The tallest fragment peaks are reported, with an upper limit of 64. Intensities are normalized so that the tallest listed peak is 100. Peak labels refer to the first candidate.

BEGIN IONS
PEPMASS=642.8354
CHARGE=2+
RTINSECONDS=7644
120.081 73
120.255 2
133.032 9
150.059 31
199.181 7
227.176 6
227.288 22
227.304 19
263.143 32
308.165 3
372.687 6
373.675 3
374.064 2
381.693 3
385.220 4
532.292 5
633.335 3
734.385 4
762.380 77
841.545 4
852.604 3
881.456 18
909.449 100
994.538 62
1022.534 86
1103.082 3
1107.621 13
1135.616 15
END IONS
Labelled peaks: {"120.081": "immonium F", "150.059": "y1", "199.181": "internal LL-CO", "227.176": "internal LL", "263.143": "y2", "308.165": "b5-H2O++", "372.687": "b6-H2O++", "381.693": "b6++", "385.220": "b3", "532.292": "b4", "633.335": "b5", "734.385": "a6", "762.380": "b6", "881.456": "a7", "909.449": "b7", "994.538": "a8", "1022.534": "b8", "1107.621": "a9", "1135.616": "b9"}
Proposed peptide: RLDFTEFLLM (almost certain, 99%)
Modifications: none
Chemical formula: C60H93N13O16S
Calculated monoisotopic mass: 1283.6584 Da
Share of listed intensity explained: 89%
Protein: Filaggrin-2 (FLG2, Q5D862)
Taxon: Homo sapiens
Observed mass: 1283.656 Da

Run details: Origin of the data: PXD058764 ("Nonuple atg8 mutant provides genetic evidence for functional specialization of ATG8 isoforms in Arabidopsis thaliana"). Source organism: Arabidopsis thaliana. The enzyme used for digestion was trypsin. Fragmentation by HCD; spectra measured on Orbitrap Exploris 480.